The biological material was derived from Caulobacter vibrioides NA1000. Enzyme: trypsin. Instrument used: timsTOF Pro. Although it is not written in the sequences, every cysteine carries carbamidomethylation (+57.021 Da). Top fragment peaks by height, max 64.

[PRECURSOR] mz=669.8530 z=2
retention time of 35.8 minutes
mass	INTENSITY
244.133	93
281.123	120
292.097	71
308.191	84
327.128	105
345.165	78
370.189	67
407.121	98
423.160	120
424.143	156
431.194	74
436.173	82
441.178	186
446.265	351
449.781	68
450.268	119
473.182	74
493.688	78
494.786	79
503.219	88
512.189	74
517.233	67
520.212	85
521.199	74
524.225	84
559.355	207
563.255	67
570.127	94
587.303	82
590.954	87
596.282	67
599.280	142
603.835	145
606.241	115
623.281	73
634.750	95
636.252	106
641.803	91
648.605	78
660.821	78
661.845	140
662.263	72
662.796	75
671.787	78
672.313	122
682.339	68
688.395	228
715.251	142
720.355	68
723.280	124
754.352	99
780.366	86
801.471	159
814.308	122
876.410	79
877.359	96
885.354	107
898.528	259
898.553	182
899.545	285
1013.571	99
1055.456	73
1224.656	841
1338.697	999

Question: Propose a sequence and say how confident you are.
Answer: GGPNDPIEISLAR (prob. 99%)

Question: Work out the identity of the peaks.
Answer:
- PND internal, 327.128
- b5-H2O, 423.160
- b5-NH3, 424.143
- b5, 441.178
- y4, 446.265
- b6-H2O, 520.212
- b6-NH3, 521.199
- y5, 559.355
- y11-H2O^2+, 603.835
- y6, 688.395
- b8, 780.366
- y7, 801.471
- b9-NH3, 876.410
- y8, 898.528
- y9, 1013.571
- y11, 1224.656
- precursor, 1338.697

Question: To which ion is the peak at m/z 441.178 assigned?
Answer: The signal at m/z 441.178 corresponds to b5, namely the first 5 residues (GGPND), charge 1+.